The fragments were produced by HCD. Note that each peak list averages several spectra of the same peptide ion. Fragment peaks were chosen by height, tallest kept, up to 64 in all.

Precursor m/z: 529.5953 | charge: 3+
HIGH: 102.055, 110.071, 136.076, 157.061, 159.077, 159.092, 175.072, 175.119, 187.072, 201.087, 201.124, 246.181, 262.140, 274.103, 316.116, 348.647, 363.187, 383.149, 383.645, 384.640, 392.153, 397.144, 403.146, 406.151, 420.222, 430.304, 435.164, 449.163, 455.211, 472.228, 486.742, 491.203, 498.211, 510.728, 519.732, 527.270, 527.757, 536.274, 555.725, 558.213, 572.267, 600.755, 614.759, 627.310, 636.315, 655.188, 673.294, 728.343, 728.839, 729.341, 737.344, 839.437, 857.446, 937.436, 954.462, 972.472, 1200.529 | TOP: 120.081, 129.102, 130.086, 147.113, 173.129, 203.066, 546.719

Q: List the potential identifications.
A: LSDAEVDELFALVK with a potassium ion in place of a proton (+37.956 Da) (unlocalised)
Estimated probability: 99%

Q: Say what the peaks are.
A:
m/z 147.113: y_1
m/z 246.181: y_2
m/z 430.304: y_4
m/z 857.446: y_7
m/z 972.472: y_8
m/z 486.742: y_8²⁺
m/z 536.274: y_9²⁺
m/z 636.315: y_11²⁺
m/z 737.344: y_13²⁺
m/z 201.124: b_2
m/z 129.102: y_1-H2O
m/z 130.086: y_1-NH3
m/z 839.437: y_7-H2O
m/z 420.222: y_7-H2O²⁺
m/z 954.462: y_8-H2O
m/z 527.270: y_9-H2O²⁺
m/z 527.757: y_9-NH3²⁺
m/z 627.310: y_11-H2O²⁺
m/z 728.343: y_13-H2O²⁺
m/z 728.839: y_13-NH3²⁺
m/z 498.211: b_5-H2O
m/z 173.129: a_2
m/z 274.103: int(SDA)
m/z 316.116: int(DAE)
m/z 403.146: int(SDAE)
m/z 102.055: imm E
m/z 120.081: imm F
m/z 729.341: y_13-NH3²⁺ iso1

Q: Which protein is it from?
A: 3-isopropylmalate dehydratase small subunit (leuD, P30126), residues 124 to 137.